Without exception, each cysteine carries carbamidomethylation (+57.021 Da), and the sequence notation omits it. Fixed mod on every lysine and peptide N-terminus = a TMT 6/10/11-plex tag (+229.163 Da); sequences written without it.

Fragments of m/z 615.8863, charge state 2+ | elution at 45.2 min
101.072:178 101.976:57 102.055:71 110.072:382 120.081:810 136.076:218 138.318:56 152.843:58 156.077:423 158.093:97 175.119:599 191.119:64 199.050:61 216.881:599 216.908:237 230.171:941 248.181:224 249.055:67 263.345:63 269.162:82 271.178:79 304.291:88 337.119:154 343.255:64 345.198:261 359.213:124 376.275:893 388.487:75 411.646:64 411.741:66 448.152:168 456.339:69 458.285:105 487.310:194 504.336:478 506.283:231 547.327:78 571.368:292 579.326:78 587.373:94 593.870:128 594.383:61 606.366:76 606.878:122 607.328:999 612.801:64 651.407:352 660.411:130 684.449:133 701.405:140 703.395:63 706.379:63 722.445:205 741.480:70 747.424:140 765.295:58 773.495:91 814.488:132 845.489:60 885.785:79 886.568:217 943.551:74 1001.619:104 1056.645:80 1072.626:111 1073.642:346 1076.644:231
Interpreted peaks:
y1 +R 175.119
y5 547.327
y6 +L 660.411
y7 +L 773.495
y8 +L 886.568
b1 +D 345.198
b2 +L 458.285
b3 +L 571.368
b4 +L 684.449
b5 +G 741.480
b7 +TT 943.551
b8 +L 1056.645
y1-NH3 158.093
y2-NH3 271.178
prec-H2O(2+) 606.878
cleaved tag 230.171
Best match: DLLLGTTLR (firm)
Modified residues: only the fixed ones
Formula: C52[13C]4H100N13[15N]O16
Precursor mass error: +2.8 ppm
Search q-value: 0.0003
Protein match: Ubiquitin carboxyl-terminal hydrolase 8 (Usp8, D3ZN39)
Protein positions: 267-275
Protein's organism: Rattus norvegicus
Neutral mass: 1229.758 Da

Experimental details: The material is from Rattus norvegicus. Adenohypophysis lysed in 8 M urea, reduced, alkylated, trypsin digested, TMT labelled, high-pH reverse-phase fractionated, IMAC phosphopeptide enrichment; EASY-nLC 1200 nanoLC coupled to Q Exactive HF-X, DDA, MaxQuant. Sample details: material: adenohypophysis; multiplexed conditions: negative control and GnRH (gonadorelin) treated. Protein cleavage by trypsin. Ions fragmented via HCD.